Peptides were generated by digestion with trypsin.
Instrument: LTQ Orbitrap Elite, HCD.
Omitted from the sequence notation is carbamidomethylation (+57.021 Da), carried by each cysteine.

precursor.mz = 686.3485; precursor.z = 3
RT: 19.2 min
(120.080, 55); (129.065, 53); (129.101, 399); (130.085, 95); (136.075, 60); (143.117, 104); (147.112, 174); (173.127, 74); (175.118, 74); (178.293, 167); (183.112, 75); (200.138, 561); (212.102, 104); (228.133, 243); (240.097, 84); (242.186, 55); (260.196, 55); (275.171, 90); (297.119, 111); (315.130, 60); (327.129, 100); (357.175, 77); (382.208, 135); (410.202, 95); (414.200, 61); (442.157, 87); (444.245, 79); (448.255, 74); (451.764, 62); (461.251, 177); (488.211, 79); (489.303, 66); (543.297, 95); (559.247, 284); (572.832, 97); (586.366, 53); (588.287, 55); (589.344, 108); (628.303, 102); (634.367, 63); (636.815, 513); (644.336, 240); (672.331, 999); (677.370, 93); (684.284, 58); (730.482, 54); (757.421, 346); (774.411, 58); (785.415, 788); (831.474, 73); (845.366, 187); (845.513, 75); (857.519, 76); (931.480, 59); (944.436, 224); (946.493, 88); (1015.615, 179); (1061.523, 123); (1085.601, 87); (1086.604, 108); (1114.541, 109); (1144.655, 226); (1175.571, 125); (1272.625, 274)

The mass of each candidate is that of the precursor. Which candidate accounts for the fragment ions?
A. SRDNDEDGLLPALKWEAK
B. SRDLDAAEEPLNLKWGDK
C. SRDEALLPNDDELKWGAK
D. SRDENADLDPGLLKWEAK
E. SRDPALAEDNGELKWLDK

Option C: SRDEALLPNDDELKWGAK.

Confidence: 0.99
Fragment annotation: 147.112: y1; 275.171: y3; 461.251: y4; 589.344: y5; 831.474: y7; 946.493: y8; 1061.523: y9; 1175.571: y10; 588.287: y10(2+); 1272.625: y11; 636.815: y11(2+); 488.211: b4; 559.247: b5; 672.331: b6; 785.415: b7; 129.101: y1-H2O; 130.085: y1-NH3; 200.138: y2-H2O; 628.303: y11-NH3(2+); 644.336: a6; 757.421: a7; 129.065: internal-GA; 212.102: internal-PN; 242.186: internal-LK; 327.129: internal-PND; 442.157: internal-PNDD; 684.284: internal-PNDDEL